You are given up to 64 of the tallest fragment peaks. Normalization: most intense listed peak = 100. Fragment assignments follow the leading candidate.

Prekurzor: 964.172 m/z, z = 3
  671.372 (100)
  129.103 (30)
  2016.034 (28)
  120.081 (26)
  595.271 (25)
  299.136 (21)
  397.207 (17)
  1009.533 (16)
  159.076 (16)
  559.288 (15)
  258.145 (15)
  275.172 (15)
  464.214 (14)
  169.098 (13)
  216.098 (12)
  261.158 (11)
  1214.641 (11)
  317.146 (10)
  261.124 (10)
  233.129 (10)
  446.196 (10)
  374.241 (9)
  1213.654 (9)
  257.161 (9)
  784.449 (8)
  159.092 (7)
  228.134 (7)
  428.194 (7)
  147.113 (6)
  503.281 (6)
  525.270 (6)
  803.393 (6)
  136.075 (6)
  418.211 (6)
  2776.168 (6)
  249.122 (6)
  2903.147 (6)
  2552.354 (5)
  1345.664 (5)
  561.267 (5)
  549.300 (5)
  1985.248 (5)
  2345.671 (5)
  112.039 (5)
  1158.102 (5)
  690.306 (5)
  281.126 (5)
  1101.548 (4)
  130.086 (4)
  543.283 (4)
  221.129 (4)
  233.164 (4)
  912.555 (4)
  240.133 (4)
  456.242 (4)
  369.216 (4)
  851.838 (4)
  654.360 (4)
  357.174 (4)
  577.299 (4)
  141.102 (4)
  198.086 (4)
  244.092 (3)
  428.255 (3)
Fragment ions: 147.113: y1 | 275.172: y2 | 374.241: y3 | 503.281: y4 | 671.372: y6 | 784.449: y7 | 912.555: y8 | 1213.654: y10 | 2016.034: y17 | 159.076: b2 | 216.098: b3 | 317.146: b4 | 464.214: b5 | 577.299: b6 | 129.103: y1-H2O | 130.086: y1-NH3 | 257.161: y2-H2O | 258.145: y2-NH3 | 198.086: b3-H2O | 299.136: b4-H2O | 559.288: b6-H2O | 549.300: a6 | 141.102: int AP-CO | 169.098: int AP | 221.129: int TF-CO | 228.134: int LN | 233.129: int PY-CO | 233.164: int FL-CO | 249.122: int TF | 261.124: int PY | 261.158: int FL | 357.174: int EVQ | 397.207: int PAEV | 525.270: int PAEVQ | 561.267: int PYGKD | 690.306: int PYGKDE | 120.081: imm(F) | 136.075: imm(Y) | 159.092: imm(W)
Possible identities: {"TGGTFLLNAPYGKDEIWDKIPAEVQK": "firm"}
Intensity explained: 75%
Bonds covered: 14 of 25
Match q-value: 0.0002
From protein: Pyruvate ferredoxin/flavodoxin oxidoreductase (TPE_0803, S6A867)
Precursor neutral mass: 2889.494 Da
Order not fixed by the main ion series: T1-G2, L7-A9, P10-I16, W17-D18, P21-A22

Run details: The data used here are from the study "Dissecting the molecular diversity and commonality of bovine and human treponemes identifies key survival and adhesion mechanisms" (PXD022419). Comparative genomics of bovine digital dermatitis treponemes, human treponemes and a bovine gastrointestinal treponeme, supported by shotgun proteomics of the sequenced strains grown in routine culture. Proteomes were used to confirm expression of genes unique to bovine strains, such as the phosphate utilisation cluster and the mannuronic acid sugar pathway. Sample conditions: organism: Treponema pedis; material: cell pellet. The proteins had been digested by trypsin. Data were collected on Q Exactive.